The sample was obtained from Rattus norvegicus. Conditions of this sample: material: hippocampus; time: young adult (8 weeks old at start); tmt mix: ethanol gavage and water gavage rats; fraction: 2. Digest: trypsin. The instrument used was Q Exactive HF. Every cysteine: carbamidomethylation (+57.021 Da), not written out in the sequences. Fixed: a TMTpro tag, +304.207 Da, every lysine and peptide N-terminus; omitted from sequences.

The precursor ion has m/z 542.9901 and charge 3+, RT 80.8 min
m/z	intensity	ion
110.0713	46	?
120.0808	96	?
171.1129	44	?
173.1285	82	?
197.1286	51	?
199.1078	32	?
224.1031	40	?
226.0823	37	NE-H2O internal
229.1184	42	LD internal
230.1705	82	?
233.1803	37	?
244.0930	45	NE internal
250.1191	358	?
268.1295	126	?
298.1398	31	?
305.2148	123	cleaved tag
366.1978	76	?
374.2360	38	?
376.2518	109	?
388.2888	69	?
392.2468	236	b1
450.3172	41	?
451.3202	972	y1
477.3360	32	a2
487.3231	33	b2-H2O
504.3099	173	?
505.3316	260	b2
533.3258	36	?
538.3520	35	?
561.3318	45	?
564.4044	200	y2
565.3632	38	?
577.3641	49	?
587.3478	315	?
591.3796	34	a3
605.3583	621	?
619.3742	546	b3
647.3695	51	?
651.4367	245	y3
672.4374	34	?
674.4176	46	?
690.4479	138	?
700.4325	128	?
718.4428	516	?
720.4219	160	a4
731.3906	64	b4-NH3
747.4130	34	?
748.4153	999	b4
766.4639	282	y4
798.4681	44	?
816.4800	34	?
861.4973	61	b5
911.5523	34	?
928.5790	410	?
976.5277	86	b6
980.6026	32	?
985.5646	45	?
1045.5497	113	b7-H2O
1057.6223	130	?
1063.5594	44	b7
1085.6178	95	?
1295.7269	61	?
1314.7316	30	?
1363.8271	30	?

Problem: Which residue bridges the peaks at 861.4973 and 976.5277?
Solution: The interval measures 115.0304 and matches aspartate (D), residue mass 115.0269.

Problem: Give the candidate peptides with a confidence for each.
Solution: {"SLNELDSLK": "secure"}

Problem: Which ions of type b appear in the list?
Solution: b1, b2, b3, b4, b5, b6 and b7.

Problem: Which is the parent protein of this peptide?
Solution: Oxysterol-binding protein (Osbp2, D3ZHG4), residues 319 to 327.